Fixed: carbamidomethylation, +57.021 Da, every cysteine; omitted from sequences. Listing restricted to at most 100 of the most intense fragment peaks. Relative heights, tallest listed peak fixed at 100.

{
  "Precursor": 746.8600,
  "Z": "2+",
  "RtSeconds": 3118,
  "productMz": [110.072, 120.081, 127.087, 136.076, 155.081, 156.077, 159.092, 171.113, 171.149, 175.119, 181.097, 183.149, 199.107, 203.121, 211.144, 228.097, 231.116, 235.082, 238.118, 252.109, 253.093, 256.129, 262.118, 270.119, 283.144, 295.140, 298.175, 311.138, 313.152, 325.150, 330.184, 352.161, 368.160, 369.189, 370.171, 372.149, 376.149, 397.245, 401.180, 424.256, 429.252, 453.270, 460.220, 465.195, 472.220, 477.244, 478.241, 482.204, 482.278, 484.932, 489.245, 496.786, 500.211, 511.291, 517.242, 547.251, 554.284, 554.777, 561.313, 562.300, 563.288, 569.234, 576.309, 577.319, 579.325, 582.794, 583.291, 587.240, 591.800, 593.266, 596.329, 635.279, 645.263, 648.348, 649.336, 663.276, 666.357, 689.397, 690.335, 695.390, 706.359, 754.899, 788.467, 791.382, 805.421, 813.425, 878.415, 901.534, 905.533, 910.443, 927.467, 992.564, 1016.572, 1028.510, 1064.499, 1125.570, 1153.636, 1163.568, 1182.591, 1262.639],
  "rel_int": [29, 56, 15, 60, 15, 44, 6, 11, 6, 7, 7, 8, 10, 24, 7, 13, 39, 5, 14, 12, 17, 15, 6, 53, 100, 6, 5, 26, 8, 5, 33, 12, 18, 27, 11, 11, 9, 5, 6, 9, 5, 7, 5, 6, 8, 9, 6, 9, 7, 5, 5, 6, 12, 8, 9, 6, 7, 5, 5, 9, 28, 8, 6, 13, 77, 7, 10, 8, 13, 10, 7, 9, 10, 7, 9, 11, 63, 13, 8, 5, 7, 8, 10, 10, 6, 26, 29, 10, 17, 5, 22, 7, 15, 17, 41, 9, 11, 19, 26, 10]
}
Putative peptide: FYGPTNFSPIVNH (confidence 90%)
Modified residues: none | Mass error: -6.2 ppm | Intensity explained: 63% | Cleavages seen: 10 of 12 | Protein's organism: Homo sapiens | Neutral mass: 1491.705 Da
Ion assignments: H immonium at 110.072 | F immonium at 120.081 | internal-GP-CO at 127.087 | Y immonium at 136.076 | internal-GP at 155.081 | y1 at 156.077 | internal-PT-CO at 171.113 | internal-PT-H2O at 181.097 | internal-PI-CO at 183.149 | internal-PT at 199.107 | internal-PI at 211.144 | internal-GPT-H2O at 238.118 | y2-H2O at 252.109 | y2-NH3 at 253.093 | internal-GPT at 256.129 | internal-NF at 262.118 | y2 at 270.119 | a2 at 283.144 | internal-PTN-H2O at 295.140 | internal-SPI at 298.175 | b2 at 311.138 | internal-PTN at 313.152 | y3-NH3 at 352.161 | b3 at 368.160 | y3 at 369.189 | internal-GPTN at 370.171 | internal-SPIV at 397.245 | internal-PIVN at 424.256 | internal-PTNF at 460.220 | internal-PTNFS at 547.251 | y10-H2O²⁺ at 554.284 | y10-NH3²⁺ at 554.777 | y5-NH3 at 562.300 | y10²⁺ at 563.288 | y5 at 579.325 | y11-H2O²⁺ at 582.794 | y11-NH3²⁺ at 583.291 | y11²⁺ at 591.800 | y6-H2O at 648.348 | y6-NH3 at 649.336 | b6-NH3 at 663.276 | y6 at 666.357 | y7 at 813.425 | y8-NH3 at 910.443 | y8 at 927.467 | y9 at 1028.510 | y10 at 1125.570 | y11 at 1182.591

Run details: Origin (species): Homo sapiens. Fragmentation type: HCD.